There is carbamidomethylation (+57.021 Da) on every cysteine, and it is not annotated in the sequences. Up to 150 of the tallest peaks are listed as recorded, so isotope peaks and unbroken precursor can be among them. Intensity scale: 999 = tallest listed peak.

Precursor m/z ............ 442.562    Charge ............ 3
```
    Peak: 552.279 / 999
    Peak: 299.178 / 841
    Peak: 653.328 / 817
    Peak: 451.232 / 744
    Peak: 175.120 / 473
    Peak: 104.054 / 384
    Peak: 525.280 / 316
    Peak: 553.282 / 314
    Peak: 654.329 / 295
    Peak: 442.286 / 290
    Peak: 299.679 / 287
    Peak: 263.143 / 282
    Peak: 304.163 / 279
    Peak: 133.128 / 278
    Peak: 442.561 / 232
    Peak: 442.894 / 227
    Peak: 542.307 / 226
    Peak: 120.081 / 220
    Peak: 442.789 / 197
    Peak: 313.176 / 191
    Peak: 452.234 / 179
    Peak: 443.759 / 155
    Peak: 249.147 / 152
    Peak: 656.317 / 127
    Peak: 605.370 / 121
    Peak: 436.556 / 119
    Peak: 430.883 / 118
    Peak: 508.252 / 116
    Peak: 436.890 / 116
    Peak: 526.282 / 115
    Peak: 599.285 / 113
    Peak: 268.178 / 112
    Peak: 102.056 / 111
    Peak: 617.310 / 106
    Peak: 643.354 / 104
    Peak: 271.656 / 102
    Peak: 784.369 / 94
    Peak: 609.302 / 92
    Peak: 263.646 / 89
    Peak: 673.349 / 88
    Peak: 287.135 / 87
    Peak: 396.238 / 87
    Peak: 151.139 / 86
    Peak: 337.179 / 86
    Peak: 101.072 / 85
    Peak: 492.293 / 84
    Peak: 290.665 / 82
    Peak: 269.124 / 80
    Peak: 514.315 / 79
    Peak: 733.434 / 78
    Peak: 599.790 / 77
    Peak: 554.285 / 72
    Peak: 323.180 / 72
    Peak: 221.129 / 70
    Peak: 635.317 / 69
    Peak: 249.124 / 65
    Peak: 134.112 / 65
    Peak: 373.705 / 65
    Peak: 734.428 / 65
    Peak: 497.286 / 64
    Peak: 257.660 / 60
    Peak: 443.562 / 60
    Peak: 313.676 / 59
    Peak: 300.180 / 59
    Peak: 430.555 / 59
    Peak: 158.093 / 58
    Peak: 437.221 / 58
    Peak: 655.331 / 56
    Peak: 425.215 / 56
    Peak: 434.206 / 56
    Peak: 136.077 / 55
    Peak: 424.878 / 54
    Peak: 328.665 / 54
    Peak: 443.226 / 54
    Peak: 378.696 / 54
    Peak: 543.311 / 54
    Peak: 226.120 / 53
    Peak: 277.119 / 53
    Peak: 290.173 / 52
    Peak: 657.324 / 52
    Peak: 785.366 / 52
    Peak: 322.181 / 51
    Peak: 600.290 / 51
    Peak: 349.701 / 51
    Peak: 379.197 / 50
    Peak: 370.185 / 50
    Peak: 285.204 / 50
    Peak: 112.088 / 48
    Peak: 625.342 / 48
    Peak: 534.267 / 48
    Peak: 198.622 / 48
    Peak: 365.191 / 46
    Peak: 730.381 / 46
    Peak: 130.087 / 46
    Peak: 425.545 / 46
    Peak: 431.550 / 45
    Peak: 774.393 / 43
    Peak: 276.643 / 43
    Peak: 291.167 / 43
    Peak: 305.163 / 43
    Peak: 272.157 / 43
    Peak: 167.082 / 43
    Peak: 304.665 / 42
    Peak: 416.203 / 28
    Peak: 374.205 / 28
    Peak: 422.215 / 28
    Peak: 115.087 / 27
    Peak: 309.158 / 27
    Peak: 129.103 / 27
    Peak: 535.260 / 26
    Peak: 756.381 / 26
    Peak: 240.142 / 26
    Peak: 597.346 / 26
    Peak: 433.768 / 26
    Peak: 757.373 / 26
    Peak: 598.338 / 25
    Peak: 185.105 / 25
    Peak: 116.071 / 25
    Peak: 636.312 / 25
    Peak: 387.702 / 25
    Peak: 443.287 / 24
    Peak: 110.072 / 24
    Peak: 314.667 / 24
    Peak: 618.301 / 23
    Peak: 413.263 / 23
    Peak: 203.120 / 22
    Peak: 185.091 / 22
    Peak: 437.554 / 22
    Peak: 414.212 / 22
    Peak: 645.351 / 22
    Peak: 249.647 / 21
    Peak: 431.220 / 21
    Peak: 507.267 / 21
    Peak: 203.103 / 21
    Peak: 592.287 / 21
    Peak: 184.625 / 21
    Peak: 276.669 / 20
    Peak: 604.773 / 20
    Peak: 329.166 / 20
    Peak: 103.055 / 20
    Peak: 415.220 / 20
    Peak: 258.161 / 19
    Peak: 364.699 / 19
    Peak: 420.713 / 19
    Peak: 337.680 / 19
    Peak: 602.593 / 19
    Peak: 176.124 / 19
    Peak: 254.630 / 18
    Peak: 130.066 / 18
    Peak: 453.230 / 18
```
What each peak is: {"175.120": "y1 +R", "304.163": "y2 +E", "451.232": "y3 +F", "226.120": "y3++", "552.279": "y4 +T", "276.643": "y4++", "653.328": "y5 +T", "784.369": "y6 +M", "599.285": "y9++ +RQE", "285.204": "b2 +KR", "413.263": "b3 +Q", "542.307": "b4 +E", "271.656": "b4++", "673.349": "b5 +M", "337.179": "b5++", "774.393": "b6 +T", "387.702": "b6++", "158.093": "y1-NH3", "287.135": "y2-NH3", "434.206": "y3-NH3", "534.267": "y4-H2O", "635.317": "y5-H2O", "268.178": "b2-NH3", "396.238": "b3-NH3", "198.622": "b3-NH3++", "525.280": "b4-NH3", "263.143": "b4-NH3++", "656.317": "b5-NH3", "328.665": "b5-NH3++", "756.381": "b6-H2O", "757.373": "b6-NH3", "378.696": "b6-H2O++", "514.315": "a4", "645.351": "a5", "436.556": "prec-H2O+++", "442.561": "prec+++", "185.091": "int(TT-H2O)", "203.103": "int(TT)", "221.129": "int(TF-CO)", "249.124": "int(TF)", "277.119": "int(FE)", "414.212": "int(RQE)", "101.072": "immonium Q", "102.056": "immonium E", "104.054": "immonium M", "112.088": "immonium R-NH3", "120.081": "immonium F", "176.124": "y1 iso1", "263.646": "b4-NH3++ iso1", "272.157": "b4++ iso1", "305.163": "y2 iso1", "329.166": "b5-NH3++ iso1", "337.680": "b5++ iso1", "379.197": "b6-H2O++ iso1", "436.890": "prec-H2O+++ iso1", "437.221": "prec-H2O+++ iso2", "437.554": "prec-H2O+++ iso3", "442.894": "prec+++ iso1", "443.226": "prec+++ iso2", "443.562": "prec+++ iso3", "452.234": "y3 iso1", "526.282": "b4-NH3 iso1", "543.311": "b4 iso1", "553.282": "y4 iso1", "554.285": "y4 iso2", "599.790": "y9++ iso1", "600.290": "y9++ iso2", "654.329": "y5 iso1", "655.331": "y5 iso2", "657.324": "b5-NH3 iso1", "785.366": "y6 iso1"}
Putative IDs:
#1 KRQEMTTFER - 99%
Elemental formula: C55H92N18O18S | Monoisotopic mass: 1324.6558 Da | Bonds covered: 9 of 9

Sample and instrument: The sample originates from Homo sapiens. The sample: extract: whole proteome; method: triplex SILAC (light/medium/heavy), basic reversed-phase fractionation, Q Exactive; silac mix: light DMSO, medium lenalidomide 1 uM, heavy lenalidomide 10 uM; fraction: 13. Proteins were cut into peptides with trypsin. MS2 fragmentation method: HCD.